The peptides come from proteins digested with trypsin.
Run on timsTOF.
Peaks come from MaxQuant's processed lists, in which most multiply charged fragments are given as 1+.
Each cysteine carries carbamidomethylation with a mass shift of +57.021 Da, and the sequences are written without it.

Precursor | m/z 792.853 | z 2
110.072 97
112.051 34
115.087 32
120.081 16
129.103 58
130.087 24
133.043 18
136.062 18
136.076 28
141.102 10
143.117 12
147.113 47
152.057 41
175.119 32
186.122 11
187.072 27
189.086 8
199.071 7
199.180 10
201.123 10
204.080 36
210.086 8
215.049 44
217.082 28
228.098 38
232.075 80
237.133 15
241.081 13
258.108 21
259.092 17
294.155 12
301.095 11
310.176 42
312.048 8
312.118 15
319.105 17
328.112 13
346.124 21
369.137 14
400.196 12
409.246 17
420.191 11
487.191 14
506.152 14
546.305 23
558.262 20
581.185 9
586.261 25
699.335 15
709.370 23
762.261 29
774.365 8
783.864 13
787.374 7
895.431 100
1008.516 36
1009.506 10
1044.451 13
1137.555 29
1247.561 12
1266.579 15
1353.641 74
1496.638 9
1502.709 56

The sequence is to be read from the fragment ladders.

The 2+ precursor at m/z 792.853 corresponds to a neutral mass of 1583.691 Da.

y ions, from the C-terminus, starting at water plus a proton (19.018):
y1 147.113: +128.095 = K
y2 310.176: +163.063 = Y
y3 409.246: +99.070 = V
y4 546.305: +137.059 = H
y5 709.370: +163.065 = Y
y 895.431: +186.061 = possibly W, or A + D, or E + G
y 1008.516: +113.085 = L/I
y 1137.555: +129.039 = E
y 1353.641: +216.086 = possibly D + T, or E + S
The gap from the last y ion to the whole peptide (MH+) is 231.06, which corresponds to possibly A + C(+57.02)

From the N-terminus, the b series, with one proton (1.007) as its origin:
b2 232.075: +231.068 = possibly A + C(+57.02)
b3 319.105: +87.030 = S

Across the two ladders, b 319.105 to the complement of y 1137.555: 129.05 = E

Sequence with mass gaps: <gap 231.068>SEEL<gap 186.061>YHVYK. L stands for leucine or isoleucine, which have the same mass.

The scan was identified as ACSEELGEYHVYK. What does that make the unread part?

231.068: AC[+57.0215], 231.068 by calculation
186.061: GE, 186.064 by calculation
Calculated mass 1583.693 Da; observed 1583.691 Da.

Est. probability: 99%
Fragment matches: y1 +K at 147.113, y2 +Y at 310.176, y3 +V at 409.246, y4 +H at 546.305, y5 +Y at 709.370, y7 +GE at 895.431, y8 +L at 1008.516, y9 +E at 1137.555, y11 +SE at 1353.641, b2 +AC at 232.075, b3 +S at 319.105, y1-H2O at 129.103, y1-NH3 at 130.087, y12-NH3 at 1496.638, b3-H2O at 301.095, a2 at 204.080, GE internal at 187.072, SE-CO internal at 189.086, SE-H2O internal at 199.071, SE internal at 217.082, HV internal at 237.133, EE-H2O internal at 241.081, EE internal at 259.092, SEE-H2O internal at 328.112, SEE internal at 346.124, YHV internal at 400.196, GEYH internal at 487.191, CSEE internal at 506.152, imm. H at 110.072, imm. C(cam) at 133.043, imm. Y at 136.076